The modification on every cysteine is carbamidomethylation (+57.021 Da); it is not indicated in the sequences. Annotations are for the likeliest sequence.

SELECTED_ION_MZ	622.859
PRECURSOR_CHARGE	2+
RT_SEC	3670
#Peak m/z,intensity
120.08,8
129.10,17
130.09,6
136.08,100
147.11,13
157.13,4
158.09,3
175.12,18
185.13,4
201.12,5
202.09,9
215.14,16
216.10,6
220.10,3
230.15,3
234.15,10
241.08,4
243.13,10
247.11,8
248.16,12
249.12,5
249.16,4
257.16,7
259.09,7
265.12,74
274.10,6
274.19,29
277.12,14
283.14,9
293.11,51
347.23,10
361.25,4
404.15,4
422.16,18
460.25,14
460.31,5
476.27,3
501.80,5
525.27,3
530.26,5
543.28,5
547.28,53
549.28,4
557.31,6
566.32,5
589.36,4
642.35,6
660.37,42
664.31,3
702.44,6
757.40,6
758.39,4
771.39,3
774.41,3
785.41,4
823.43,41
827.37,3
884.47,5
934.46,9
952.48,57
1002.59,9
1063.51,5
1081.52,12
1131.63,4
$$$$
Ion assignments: y1-18 = 129.10, y1-17 = 130.09, y1 = 147.11, a2 = 215.14, y2-18 = 230.15, b2 = 243.13, y2 = 248.16, y3 = 361.25, y4 = 460.31, y9^2 = 501.80, b5-18 = 525.27, b5 = 543.28, y10-18^2 = 557.31, y10^2 = 566.32, y5 = 589.36, y6 = 702.44, b7 = 785.41, b8 = 884.47, y9 = 1002.59, y10 = 1131.63
Hits:
1. IEGDKLEVLTK - very strong
Theoretical neutral mass: 1243.7024 Da
Backbone bonds with an ion: 8 of 10
Species: Fusobacterium nucleatum
Measured neutral mass: 1243.703 Da
Residues the ladder does not order: G3-K5
Further peaks fit a co-eluting peptide: YEEYLSGEVR (2+, m/z 622.79): y1 = 175.12, y2 = 274.19, b2 = 293.11, b3 = 422.16, y4 = 460.25, y5 = 547.28, y6 = 660.37, y7 = 823.43, y8 = 952.48, y9 = 1081.52

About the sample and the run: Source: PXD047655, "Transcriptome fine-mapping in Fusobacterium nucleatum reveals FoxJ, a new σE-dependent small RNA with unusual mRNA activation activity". Material from Fusobacterium nucleatum subsp. nucleatum ATCC 23726 was analysed. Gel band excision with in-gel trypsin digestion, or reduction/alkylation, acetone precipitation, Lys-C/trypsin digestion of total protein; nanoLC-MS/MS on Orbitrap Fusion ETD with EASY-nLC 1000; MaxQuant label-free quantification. The sample: strain: ATCC 23726; material: cells; genome: NZ_CP028109.1. Proteolysis: trypsin. The fragmentation method was HCD, and the measurements were made on Orbitrap Fusion.